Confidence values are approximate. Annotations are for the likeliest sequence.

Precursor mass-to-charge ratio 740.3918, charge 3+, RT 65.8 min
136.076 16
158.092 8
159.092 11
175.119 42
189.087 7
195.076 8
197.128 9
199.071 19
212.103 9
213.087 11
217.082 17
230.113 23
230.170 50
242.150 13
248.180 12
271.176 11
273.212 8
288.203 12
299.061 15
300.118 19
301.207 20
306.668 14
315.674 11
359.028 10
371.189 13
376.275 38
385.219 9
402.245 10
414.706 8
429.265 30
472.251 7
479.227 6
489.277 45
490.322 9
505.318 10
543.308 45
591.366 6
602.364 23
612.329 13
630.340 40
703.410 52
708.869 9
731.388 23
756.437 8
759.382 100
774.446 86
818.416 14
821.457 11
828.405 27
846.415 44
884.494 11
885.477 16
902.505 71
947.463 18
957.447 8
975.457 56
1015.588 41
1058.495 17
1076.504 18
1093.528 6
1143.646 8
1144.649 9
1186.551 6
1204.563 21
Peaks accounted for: y1 (175.119) | y2 (288.203) | y3 (402.245) | y4 (489.277) | y5 (602.364) | y6 (703.410) | y7 (774.446) | y8 (902.505) | y9 (1015.588) | y10 (1143.646) | b1 (301.207) | b2 (429.265) | b3 (543.308) | b4 (630.340) | b5 (759.382) | b6 (846.415) | b7 (975.457) | b8 (1076.504) | b9 (1204.563) | y1-NH3 (158.092) | y2-NH3 (271.176) | y3-NH3 (385.219) | y4-NH3 (472.251) | y7-H2O (756.437) | y8-H2O (884.494) | y8-NH3 (885.477) | b4-H2O (612.329) | b6-H2O (828.405) | b7-H2O (957.447) | b8-H2O (1058.495) | b9-H2O (1186.551) | a1 (273.212) | a5 (731.388) | a6 (818.416) | a7 (947.463) | SE-CO internal (189.087) | SE-H2O internal (199.071) | TQ-H2O internal (212.103) | SE internal (217.082) | TQ internal (230.113) | QL internal (242.150) | whole tag (230.170) | y10 isotope (1144.649)
Putative IDs:
- (tmt)-AQNSESETQLQATISNLR 0.90
Modified residues: a TMT 6/10/11-plex tag on the N-terminus | Molecular formula: C88[13C]4H156N27[15N]O35 | Theoretical neutral mass: 2218.1392 Da | Intensity explained: 81% | Cleavages seen: 17 of 17 | Measured neutral mass: 2218.154 Da | Residues whose order the peaks leave open: none

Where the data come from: Species sampled: Drosophila melanogaster. Recorded for this sample: run type: fraction series; strain: w1118; material: thorax (skeletal muscle), male; mixed conditions: age 1 week and 8 weeks; fraction: 9. The proteins underwent trypsin digestion. Measured on Orbitrap Fusion (HCD).